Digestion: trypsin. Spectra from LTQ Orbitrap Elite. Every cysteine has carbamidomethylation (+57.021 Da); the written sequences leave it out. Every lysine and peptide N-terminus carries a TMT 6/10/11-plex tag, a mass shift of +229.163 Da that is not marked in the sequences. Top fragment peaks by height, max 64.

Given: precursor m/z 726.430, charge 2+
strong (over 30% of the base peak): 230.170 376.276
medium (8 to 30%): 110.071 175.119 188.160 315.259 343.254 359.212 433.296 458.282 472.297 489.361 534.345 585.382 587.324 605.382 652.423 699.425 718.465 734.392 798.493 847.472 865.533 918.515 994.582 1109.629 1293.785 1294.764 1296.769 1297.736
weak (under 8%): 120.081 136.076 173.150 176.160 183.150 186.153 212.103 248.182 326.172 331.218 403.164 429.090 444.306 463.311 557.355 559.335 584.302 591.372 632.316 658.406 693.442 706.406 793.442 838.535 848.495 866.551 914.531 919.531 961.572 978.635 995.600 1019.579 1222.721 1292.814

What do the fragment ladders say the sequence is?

A neutral mass of 1450.845 Da follows from the precursor at m/z 726.430 with charge 2+.

y ladder, starting at 19.018 for water plus a proton, read from the C-terminus:
y1 376.276: +357.258 = K(+229.16)
y2 433.296: +57.020 = G
y3 534.345: +101.049 = T
y4 605.382: +71.037 = A
y5 718.465: +113.083 = L/I
y6 865.533: +147.068 = F
y7 994.582: +129.049 = E
Delta mass, final y ion to intact peptide (MH+): 457.27 = possibly D + L/I, or E + V, or M + P, after taking off the terminal +229.16

b series | from N-terminus | start H+ (1.007):
b1 343.254: +342.247 = L/I with the terminal +229.16
b2 458.282: +115.028 = D
b3 587.324: +129.042 = E
b4 734.392: +147.068 = F
b5 847.472: +113.080 = L/I
b6 918.515: +71.043 = A
MH+ - H2O - last b ion: 515.33 = a gap, not read here

With a calculated mass of 1450.844 Da, IDEFLATGK is the matched peptide. Caveat: nothing in these steps tells L from I.

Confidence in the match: secure
Ions assigned: 376.276 y1, 433.296 y2, 534.345 y3, 605.382 y4, 718.465 y5, 865.533 y6, 994.582 y7, 343.254 b1, 458.282 b2, 587.324 b3, 734.392 b4, 847.472 b5, 918.515 b6, 315.259 a1, 559.335 a3, 120.081 imm. F, 230.170 intact tag